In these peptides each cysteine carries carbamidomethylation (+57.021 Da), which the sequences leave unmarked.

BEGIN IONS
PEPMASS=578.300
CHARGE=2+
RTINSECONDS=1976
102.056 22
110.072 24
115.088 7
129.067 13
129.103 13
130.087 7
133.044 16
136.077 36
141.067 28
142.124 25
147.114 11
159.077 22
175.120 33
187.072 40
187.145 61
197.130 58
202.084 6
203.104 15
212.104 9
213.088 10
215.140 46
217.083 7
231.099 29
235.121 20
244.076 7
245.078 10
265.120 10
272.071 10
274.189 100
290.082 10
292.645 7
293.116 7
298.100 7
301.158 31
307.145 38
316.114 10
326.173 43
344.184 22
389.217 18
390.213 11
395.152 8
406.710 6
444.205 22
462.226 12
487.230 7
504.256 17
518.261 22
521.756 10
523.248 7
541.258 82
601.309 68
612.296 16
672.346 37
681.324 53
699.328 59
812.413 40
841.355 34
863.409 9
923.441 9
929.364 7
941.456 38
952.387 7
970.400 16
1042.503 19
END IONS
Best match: ITQ(deam)LSAPHCK, high
PTMs: deamidation on Q3 | Formula: C49H82N14O16S | Matched intensity: 57% | Cleavages seen: 9 of 9 | Protein match: 2-aminomuconic semialdehyde dehydrogenase (ALDH8A1, Q9H2A2) | Protein's organism: Homo sapiens | Precursor neutral mass: 1154.585 Da
Peaks accounted for:
* 541.26 = y4
* 187.15 = a2
* 699.33 = y6
* 197.13 = b2-H2O
* 681.32 = y6-H2O
* 215.14 = b2
* 326.17 = b3-H2O
* 812.41 = y7
* 307.15 = y2
* 941.46 = y8
* 231.10 = internal TQ(deam)
* 141.07 = internal SA-H2O
* 110.07 = imm(H)
* 344.18 = b3
* 159.08 = internal SA
* 444.21 = y3
* 235.12 = internal PH
* 1042.50 = y9
* 612.30 = y5
* 133.04 = imm(C(cam))
* 203.10 = internal TQ(deam)-CO
* 129.10 = y1-H2O
* 462.23 = y8-H2O++
* 147.11 = y1
* 521.76 = y9++
* 213.09 = internal TQ(deam)-H2O
* 923.44 = y8-H2O
* 395.15 = internal PHC
* 298.10 = internal HC
* 523.25 = y4-H2O
* 130.09 = y1-NH3
* 406.71 = y7++

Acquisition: Origin (species): Homo sapiens. Sample details: method: Q Exactive, LC-MS/MS. enzyme=trypsin. These are HCD spectra.